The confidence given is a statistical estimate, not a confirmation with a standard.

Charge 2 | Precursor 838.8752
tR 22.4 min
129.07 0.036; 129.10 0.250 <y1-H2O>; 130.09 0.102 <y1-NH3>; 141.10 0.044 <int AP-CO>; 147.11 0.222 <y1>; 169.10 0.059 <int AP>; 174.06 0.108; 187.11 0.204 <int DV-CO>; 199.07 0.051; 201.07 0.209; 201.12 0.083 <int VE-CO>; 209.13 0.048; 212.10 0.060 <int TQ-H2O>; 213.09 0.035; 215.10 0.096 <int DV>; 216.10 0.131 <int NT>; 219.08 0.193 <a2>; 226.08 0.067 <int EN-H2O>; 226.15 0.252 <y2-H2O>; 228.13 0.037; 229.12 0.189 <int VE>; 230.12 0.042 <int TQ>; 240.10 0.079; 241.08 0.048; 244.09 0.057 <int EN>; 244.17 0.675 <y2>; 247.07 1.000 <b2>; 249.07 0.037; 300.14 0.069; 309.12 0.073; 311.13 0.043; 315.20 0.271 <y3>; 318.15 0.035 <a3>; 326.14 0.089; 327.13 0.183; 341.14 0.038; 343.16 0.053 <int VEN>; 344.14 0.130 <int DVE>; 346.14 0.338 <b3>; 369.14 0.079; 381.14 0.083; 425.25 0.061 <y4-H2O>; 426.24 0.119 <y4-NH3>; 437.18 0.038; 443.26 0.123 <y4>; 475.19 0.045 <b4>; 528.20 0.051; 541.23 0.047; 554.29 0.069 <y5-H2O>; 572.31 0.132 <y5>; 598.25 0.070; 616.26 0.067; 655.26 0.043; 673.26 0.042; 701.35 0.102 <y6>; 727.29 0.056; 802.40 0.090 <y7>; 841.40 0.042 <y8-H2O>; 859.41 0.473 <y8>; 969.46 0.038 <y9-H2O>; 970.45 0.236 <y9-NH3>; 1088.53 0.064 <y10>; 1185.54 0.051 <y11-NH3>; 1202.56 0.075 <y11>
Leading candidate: MDVENTQGTEEQAPK
Reliability: near certain, 99%
Also possible: none
Mods: none; Intensity explained: 78%; Taxon: Priestia megaterium; Precursor neutral mass: 1675.736 Da; Residues the ladder does not order: M1-D2, T6-Q7

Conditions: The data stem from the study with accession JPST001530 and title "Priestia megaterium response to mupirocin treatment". Sample: Priestia megaterium NBRC 15308 = ATCC 14581. Experimental condition: strain: NBRC 15308 (ATCC 14581). Proteolysis: trypsin. The instrument used was Q Exactive.